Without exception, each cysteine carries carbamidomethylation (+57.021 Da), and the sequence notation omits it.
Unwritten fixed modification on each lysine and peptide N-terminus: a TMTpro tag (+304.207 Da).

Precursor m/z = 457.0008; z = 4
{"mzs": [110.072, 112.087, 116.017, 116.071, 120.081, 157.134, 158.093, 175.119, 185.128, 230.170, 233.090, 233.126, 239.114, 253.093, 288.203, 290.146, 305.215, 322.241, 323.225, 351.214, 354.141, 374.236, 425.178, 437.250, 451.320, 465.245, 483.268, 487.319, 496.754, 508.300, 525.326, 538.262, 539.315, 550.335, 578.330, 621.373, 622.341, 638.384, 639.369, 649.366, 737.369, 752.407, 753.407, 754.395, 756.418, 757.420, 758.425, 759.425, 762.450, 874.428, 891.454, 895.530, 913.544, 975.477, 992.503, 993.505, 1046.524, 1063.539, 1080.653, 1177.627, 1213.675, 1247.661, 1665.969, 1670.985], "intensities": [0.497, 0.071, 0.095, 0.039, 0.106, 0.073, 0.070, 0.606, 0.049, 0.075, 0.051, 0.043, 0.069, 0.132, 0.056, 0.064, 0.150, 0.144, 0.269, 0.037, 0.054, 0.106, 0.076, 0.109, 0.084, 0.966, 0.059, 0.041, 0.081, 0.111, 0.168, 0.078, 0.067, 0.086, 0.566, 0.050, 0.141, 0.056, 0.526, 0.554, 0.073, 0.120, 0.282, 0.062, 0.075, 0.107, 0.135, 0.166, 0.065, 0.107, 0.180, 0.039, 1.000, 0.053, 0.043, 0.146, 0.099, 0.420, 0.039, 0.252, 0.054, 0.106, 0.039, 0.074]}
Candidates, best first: {"CLALATHDNPPRR": "firm"}
PTMs: only the fixed ones | Calculated monoisotopic mass: 1823.9749 Da | Matched intensity: 61% | Bond coverage: 10 of 12 | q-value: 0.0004 | From protein: Calcium-transporting ATPase (ATP2A2, A0A9F2R1C7) | Location: 435-447 | Species: Python bivittatus | Residues whose order the peaks leave open: P10-R12
Peak identities: 110.07 [imm. H] | 112.09 [imm. R-17] | 157.13 [LA-28 internal] | 158.09 [y1-17] | 175.12 [y1] | 185.13 [LA internal] | 239.11 [TH internal] | 253.09 [HD internal] | 305.22 [cleaved tag] | 351.21 [PPR internal] | 354.14 [THD internal] | 425.18 [ATHD internal] | 437.25 [a1] | 465.25 [b1] | 496.75 [y8^2] | 508.30 [y4-17] | 525.33 [y4] | 550.34 [a2] | 578.33 [b2] | 621.37 [a3] | 622.34 [y5-17] | 639.37 [y5] | 649.37 [b3] | 737.37 [y6-17] | 754.40 [y6] | 762.45 [b4] | 874.43 [y7-17] | 891.45 [y7] | 975.48 [y8-17] | 992.50 [y8] | 1063.54 [y9] | 1247.66 [y11]

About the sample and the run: Sample organism: Python bivittatus. Proteins were subjected to digestion with trypsin. Source instrument: Q Exactive HF-X. Where isotope peaks gave a fragment's charge, it was converted to its singly charged m/z.